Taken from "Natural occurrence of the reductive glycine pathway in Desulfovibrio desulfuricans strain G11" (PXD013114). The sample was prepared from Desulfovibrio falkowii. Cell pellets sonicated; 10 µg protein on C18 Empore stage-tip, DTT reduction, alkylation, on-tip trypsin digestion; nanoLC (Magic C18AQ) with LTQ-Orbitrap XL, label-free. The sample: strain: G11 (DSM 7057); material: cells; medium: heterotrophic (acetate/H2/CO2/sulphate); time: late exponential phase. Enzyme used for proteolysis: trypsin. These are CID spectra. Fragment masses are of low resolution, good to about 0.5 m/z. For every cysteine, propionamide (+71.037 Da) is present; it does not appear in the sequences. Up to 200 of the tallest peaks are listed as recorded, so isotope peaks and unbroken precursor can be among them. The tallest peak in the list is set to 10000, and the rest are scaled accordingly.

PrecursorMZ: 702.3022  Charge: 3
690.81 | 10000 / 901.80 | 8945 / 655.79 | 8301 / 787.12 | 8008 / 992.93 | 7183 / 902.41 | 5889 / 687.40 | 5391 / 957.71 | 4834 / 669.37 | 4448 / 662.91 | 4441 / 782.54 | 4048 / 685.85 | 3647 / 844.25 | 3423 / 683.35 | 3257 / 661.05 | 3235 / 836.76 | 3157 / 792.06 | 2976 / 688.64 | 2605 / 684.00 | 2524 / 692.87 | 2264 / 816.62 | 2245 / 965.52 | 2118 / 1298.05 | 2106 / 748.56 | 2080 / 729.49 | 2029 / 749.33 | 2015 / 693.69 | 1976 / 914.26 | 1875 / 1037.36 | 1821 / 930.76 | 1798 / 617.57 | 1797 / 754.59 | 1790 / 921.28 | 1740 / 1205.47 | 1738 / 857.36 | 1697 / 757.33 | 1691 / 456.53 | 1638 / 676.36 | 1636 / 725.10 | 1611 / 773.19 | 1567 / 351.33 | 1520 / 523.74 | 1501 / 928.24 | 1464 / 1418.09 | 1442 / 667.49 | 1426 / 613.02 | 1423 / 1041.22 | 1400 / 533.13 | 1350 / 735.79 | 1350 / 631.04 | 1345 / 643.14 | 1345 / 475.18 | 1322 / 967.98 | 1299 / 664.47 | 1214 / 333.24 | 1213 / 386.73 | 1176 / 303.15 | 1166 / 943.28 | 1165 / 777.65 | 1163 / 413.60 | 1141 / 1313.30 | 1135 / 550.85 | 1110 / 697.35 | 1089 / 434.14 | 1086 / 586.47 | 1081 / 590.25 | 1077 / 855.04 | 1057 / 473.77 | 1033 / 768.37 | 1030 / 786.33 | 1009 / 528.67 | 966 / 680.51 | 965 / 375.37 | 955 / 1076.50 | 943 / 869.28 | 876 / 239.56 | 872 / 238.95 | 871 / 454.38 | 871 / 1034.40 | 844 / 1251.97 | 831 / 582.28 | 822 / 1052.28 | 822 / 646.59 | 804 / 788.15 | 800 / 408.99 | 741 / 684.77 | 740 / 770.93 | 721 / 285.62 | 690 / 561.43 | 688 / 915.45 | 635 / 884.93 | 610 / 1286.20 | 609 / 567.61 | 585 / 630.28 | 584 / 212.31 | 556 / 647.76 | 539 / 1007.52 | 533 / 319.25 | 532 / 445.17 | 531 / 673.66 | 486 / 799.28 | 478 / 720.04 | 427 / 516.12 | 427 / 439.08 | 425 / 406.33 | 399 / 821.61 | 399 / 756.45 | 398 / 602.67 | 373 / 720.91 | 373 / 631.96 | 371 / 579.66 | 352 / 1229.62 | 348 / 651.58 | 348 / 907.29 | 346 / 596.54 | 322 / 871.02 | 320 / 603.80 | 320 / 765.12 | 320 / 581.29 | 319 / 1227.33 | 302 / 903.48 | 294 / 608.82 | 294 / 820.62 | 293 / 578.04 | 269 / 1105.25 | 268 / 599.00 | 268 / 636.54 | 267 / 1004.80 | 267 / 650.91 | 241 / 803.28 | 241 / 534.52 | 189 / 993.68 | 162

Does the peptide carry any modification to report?
Negative.

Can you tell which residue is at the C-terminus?
The residue is lysine (K).

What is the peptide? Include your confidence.
1. CQMVNCGYVYDPDRGDK [secure, 99%]

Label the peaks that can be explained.
mz,ion
303.15,b2
319.25,y3
434.14,b3
475.18,y4
516.12,b4-NH3
533.13,b4 or y9 2+
590.25,y5
630.28,b5-NH3
643.14,y11 2+ or b10-H2O 2+
687.40,y6
787.12,y13 2+
803.28,b6-H2O
836.76,y14 2+
901.80,y15 2+
965.52,y8
1041.22,b8

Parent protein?
Rubredoxin (Defa_09510, A0ABQ0E6T3), residues 10 to 26.

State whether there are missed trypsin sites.
After R14; 1 in total.

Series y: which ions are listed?
y3, y4, y5, y6, y8, y13, y14 and y15.